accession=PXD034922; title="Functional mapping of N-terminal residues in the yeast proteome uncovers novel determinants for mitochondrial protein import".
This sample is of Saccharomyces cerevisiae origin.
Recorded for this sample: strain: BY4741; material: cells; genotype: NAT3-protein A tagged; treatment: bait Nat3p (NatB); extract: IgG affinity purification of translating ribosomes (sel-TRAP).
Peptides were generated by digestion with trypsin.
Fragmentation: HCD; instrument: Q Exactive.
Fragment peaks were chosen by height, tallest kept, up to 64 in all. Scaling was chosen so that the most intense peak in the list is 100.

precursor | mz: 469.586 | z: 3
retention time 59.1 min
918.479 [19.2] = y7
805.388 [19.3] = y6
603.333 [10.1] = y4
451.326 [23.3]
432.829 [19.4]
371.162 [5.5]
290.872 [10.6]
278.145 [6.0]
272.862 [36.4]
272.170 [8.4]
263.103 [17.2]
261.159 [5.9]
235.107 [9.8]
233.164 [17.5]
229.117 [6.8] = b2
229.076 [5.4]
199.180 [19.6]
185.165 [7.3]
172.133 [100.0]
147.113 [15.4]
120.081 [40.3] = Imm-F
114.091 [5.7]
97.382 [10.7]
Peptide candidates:
* IDFLLSDWNKR (90%)
Molecular formula: C65H99N17O18
Share of listed intensity explained: 23%
Backbone bonds with an ion: 4 of 10
Measured neutral mass: 1405.736 Da